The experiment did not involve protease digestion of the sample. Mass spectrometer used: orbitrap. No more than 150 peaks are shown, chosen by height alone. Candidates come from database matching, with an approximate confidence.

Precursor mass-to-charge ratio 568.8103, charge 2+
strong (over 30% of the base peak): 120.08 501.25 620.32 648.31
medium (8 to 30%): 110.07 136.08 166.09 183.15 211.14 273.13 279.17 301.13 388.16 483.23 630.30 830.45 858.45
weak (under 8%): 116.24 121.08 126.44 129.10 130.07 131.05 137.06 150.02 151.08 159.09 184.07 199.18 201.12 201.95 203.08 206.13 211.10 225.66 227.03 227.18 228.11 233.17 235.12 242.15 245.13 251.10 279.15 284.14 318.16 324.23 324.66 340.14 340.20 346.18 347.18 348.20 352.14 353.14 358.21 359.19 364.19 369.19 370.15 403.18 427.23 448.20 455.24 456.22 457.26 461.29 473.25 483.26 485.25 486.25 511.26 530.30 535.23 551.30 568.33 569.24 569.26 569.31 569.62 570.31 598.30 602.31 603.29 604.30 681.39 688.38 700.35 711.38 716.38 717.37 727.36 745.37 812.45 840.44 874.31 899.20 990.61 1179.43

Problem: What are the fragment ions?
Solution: b5 = 648.31; immonium F = 120.08; a5 = 620.32; b4 = 501.25; b2 = 301.13; immonium H = 110.07; y1 = 166.09; a2 = 273.13; b4-18 = 483.23; b3 = 388.16; b7 = 858.45; y2 = 279.17; int. PL-28 = 183.15; int. PL = 211.14; b5-18 = 630.30; a7 = 830.45; immonium Y = 136.08; b6 = 745.37; a4 = 473.25; b3-18 = 370.15; int. YSL-18 = 346.18; int. YSL = 364.19; b7-18 = 840.44; int. PLL = 324.23; int. LL-28 = 199.18; b6-18 = 727.36; int. YSLF = 511.26; int. LFP = 358.21; int. YS = 251.10; a6 = 717.37; int. LL = 227.18; int. FP = 245.13; b5^2 = 324.66; int. SL = 201.12; immonium F 13C = 121.08; int. YSL-18 13C = 347.18

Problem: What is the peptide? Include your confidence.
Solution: HYSLFPLLF 99%

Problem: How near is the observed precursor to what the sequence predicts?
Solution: Compared with the calculated m/z (568.8106), the error amounts to -0.5 ppm.